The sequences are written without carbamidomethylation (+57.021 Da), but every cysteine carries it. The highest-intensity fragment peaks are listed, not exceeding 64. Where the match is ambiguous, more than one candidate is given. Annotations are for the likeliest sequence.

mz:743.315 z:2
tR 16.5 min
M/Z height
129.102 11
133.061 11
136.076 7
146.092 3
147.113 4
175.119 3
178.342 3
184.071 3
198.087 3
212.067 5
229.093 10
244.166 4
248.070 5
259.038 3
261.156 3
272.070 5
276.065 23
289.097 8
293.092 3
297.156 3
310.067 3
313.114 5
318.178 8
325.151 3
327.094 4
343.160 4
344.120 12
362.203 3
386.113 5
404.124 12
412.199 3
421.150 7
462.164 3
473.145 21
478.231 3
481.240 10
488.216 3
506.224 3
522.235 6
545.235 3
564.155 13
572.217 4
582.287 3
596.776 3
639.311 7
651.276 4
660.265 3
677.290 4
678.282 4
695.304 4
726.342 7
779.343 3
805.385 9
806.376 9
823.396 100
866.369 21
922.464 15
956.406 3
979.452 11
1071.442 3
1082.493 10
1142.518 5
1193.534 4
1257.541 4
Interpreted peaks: {"y1-H2O+": 129.102, "immonium Y": 136.076, "y1+": 147.113, "a2+": 248.070, "y2+": 261.156, "b2+": 276.065, "int. CQ": 289.097, "y3+": 318.178, "int. PSGT": 343.160, "b3-H2O+": 386.113, "b3+": 404.124, "y8++": 412.199, "y4+": 481.240, "int. PSGTY": 506.224, "b4+": 564.155, "y5+": 582.287, "y11-H2O++": 596.776, "y6+": 639.311, "y7+": 726.342, "y8-H2O+": 805.385, "y8-NH3+": 806.376, "y8+": 823.396, "y9+": 922.464, "y10+": 1082.493, "y11-NH3+": 1193.534}
Sequences that fit: {"DCQCVPSGTYGNK": "90%"}
Modifications: only the fixed ones | Calculated mass: 1484.6024 Da | Share of listed intensity explained: 58% | Bonds covered: 11 of 12 | Neutral mass: 1484.615 Da | Residues whose order the peaks leave open: D1-C2

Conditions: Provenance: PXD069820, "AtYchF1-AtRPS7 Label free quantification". The sample analysed here came from Arabidopsis thaliana. Label-free proteomics of Arabidopsis seedlings overexpressing AtYchF1 or AtRPS7 in their respective knockdown mutant backgrounds. Lines expressing interaction-deficient mutant forms are included to assess the functional significance of the YchF1–RPS7 interaction, with Columbia wild type as a control. Recorded for this sample: material: whole seedlings; time: 11 days old. The proteins were cleaved with trypsin. The mass spectrometer used was Orbitrap Fusion Lumos, with HCD as the fragmentation method.